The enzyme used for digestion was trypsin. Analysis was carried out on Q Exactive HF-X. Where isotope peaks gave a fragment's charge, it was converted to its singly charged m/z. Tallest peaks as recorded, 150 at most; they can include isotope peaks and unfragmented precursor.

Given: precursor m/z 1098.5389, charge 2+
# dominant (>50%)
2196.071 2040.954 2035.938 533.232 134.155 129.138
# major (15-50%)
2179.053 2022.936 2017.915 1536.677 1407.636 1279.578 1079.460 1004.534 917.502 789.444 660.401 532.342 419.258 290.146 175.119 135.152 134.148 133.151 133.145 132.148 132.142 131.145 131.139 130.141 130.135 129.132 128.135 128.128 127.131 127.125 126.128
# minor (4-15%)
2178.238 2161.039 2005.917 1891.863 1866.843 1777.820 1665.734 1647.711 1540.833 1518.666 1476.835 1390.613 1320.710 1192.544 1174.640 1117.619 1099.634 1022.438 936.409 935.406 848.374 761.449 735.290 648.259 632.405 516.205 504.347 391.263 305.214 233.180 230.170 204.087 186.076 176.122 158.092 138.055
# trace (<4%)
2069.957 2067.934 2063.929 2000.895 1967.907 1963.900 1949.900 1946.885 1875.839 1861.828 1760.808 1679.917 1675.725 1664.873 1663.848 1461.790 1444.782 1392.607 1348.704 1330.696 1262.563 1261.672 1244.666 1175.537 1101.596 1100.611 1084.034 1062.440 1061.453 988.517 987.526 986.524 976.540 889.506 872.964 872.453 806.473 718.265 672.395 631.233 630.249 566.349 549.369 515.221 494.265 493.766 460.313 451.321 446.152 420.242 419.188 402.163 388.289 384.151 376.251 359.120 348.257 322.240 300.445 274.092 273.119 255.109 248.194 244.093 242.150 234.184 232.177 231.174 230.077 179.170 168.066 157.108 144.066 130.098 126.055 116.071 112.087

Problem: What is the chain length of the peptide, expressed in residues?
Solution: 17 amino acid residues.

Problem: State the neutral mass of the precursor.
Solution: A neutral mass of 2195.063 Da follows from (m/z − 1.00728) × 2.

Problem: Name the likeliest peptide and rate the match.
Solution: [TMTpro]-NLQEQSLGSSLSDNEDR (prob. 0.99)

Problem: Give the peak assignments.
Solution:
112.087  immonium R-NH3
126.128  reporter
127.125  reporter
127.131  reporter
128.128  reporter
128.135  reporter
129.132  reporter
129.138  reporter
130.135  reporter
130.141  reporter
131.139  reporter
131.145  reporter
132.142  reporter
132.148  reporter
133.145  reporter
133.151  reporter
134.148  reporter
134.155  reporter
135.152  reporter
157.108  y1-H2O
158.092  y1-NH3
175.119  y1
176.122  y1 isotope
230.077  internal DN
242.150  internal LQ
244.093  internal NE
273.119  y2-NH3
290.146  y2
305.214  cleaved tag
359.120  internal DNE
391.263  a1
402.163  y3-NH3
419.188  y3
419.258  b1
446.152  internal SDNE
504.347  a2
515.221  y4-H2O
516.205  y4-NH3
532.342  b2
533.232  y4
630.249  y5-H2O
631.233  y5-NH3
632.405  a3
648.259  y5
660.401  b3
718.265  y6-NH3
735.290  y6
761.449  a4
789.444  b4
848.374  y7
889.506  a5
917.502  b5
935.406  y8
936.409  y8 isotope
976.540  a6
986.524  b6-H2O
987.526  b6-H2O isotope
1004.534  b6
1022.438  y9
1061.453  y10-H2O
1062.440  y10-NH3
1079.460  y10
1117.619  b7
1174.640  b8
1192.544  y11
1261.672  b9
1279.578  y12
1320.710  a10
1330.696  b10-H2O
1348.704  b10
1390.613  y13-NH3
1407.636  y13
1461.790  b11
1518.666  y14-H2O
1536.677  y14
1647.711  y15-NH3
1663.848  b13
1760.808  y16-NH3
1777.820  y16
2196.071  parent

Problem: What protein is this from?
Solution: Coiled-coil domain-containing protein 141 (CCDC141, Q6ZP82), residues 271 to 287.